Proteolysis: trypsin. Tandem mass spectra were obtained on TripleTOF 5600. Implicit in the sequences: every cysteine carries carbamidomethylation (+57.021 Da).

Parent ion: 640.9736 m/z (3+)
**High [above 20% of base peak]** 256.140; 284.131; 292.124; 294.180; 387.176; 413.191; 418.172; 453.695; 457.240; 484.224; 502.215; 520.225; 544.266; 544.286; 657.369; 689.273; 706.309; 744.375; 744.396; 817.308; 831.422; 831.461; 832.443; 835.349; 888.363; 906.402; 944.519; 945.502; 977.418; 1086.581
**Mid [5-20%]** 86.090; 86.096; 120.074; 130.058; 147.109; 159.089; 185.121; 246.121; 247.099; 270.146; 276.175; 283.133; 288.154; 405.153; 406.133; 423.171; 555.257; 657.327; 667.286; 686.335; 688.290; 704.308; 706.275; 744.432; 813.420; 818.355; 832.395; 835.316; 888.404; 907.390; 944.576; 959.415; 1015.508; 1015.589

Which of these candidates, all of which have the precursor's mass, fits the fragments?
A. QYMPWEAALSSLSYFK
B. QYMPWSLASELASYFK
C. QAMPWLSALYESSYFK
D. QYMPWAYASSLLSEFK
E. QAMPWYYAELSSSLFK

Choice A, QYMPWEAALSSLSYFK.

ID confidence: 0.99
Annotation: 294.180 (y2 +FK), 457.240 (y3 +Y), 544.286 (y4 +S), 657.369 (y5 +L), 744.396 (y6 +S), 831.422 (y7 +S), 944.519 (y8 +L), 1086.581 (y10 +AA), 292.124 (b2 +QY), 423.171 (b3 +M), 520.225 (b4 +P), 706.309 (b5 +W), 835.349 (b6 +E), 977.418 (b8 +AA), 813.420 (y7-H2O), 888.404 (y15-NH3++), 405.153 (b3-H2O), 502.215 (b4-H2O), 688.290 (b5-H2O), 689.273 (b5-NH3), 888.363 (b7-H2O), 959.415 (b8-H2O), 270.146 (int(LSS-H2O)), 288.154 (int(LSS)), 484.224 (int(PWEA)), 555.257 (int(PWEAA)), 86.096 (Imm-L/I)